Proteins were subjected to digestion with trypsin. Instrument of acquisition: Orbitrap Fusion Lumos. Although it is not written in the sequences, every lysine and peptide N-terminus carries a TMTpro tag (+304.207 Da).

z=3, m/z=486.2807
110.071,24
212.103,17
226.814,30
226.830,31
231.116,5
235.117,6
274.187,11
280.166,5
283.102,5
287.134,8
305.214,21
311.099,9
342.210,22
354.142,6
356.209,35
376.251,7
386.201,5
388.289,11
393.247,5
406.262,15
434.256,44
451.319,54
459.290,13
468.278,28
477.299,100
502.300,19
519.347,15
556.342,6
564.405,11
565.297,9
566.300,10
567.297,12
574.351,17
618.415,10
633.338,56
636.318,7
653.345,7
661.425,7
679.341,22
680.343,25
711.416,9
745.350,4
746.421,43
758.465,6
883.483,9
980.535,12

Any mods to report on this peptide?
None.

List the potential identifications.
1. TAPHIMVVER (prob. 0.99)

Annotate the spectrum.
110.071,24 immonium H
212.103,17 ?
226.814,30 ?
226.830,31 ?
231.116,5 int. MV
235.117,6 int. PH
274.187,11 ?
280.166,5 ?
283.102,5 ?
287.134,8 y2-NH3
305.214,21 intact tag
311.099,9 ?
342.210,22 ?
354.142,6 ?
356.209,35 b4 2+
376.251,7 ?
386.201,5 y3-NH3
388.289,11 ?
393.247,5 ?
406.262,15 b1
434.256,44 ?
451.319,54 ?
459.290,13 b2-H2O
468.278,28 ?
477.299,100 b2
502.300,19 y4
519.347,15 ?
556.342,6 b3-H2O
564.405,11 ?
565.297,9 ?
566.300,10 ?
567.297,12 ?
574.351,17 b3
618.415,10 ?
633.338,56 y5
636.318,7 ?
653.345,7 ?
661.425,7 ?
679.341,22 ?
680.343,25 ?
711.416,9 b4
745.350,4 ?
746.421,43 y6
758.465,6 ?
883.483,9 y7
980.535,12 y8

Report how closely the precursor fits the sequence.
Referenced to the computed m/z of 486.2804, the error is +0.7 ppm.

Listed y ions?
y4, y5, y6, y7 and y8.